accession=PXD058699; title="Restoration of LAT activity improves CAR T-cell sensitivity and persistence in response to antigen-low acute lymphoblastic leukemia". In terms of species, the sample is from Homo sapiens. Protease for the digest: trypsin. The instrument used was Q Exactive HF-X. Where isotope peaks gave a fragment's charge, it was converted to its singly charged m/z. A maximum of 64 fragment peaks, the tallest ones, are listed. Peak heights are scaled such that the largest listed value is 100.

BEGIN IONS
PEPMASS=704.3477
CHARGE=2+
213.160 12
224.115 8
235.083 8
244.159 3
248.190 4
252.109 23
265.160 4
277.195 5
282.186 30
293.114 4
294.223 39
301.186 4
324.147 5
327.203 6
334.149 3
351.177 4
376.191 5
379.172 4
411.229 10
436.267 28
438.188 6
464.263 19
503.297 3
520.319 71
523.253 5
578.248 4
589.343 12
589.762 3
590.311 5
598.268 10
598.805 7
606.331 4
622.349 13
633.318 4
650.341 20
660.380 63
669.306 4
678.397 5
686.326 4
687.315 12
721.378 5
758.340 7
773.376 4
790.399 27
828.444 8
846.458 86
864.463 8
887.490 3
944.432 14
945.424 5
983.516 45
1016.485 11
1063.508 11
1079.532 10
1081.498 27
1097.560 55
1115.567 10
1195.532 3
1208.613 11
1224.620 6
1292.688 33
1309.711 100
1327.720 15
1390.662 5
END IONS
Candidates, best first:
1. IVNHWAS[Phospho]PELR[Label:13C(6)] 0.99
Molecular formula: C54[13C]6H93N18O19P | Calculated monoisotopic mass: 1406.6803 Da | Share of listed intensity explained: 64% | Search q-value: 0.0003 | Organism: Homo sapiens | Observed mass: 1406.681 Da
Peak annotations: 213.160: b2; 224.115: NH-CO internal; 252.109: NH internal; 277.195: y2-NH3; 294.223: y2; 324.147: HW internal; 327.203: b3; 351.177: VNH internal; 436.267: a4; 438.188: NHW internal; 464.263: b4; 503.297: y4-NH3; 520.319: y4; 589.343: y5-H3PO4; 589.762: y9-NH3++; 598.268: y9++; 622.349: a5; 633.318: b5-NH3; 650.341: b5; 660.380: y6-H3PO4; 669.306: y5-H2O; 687.315: y5; 721.378: b6; 790.399: b7-H3PO4; 846.458: y7-H3PO4; 944.432: y7; 945.424: y7 M+1; 983.516: y8-H3PO4; 1081.498: y8; 1097.560: y9-H3PO4; 1195.532: y9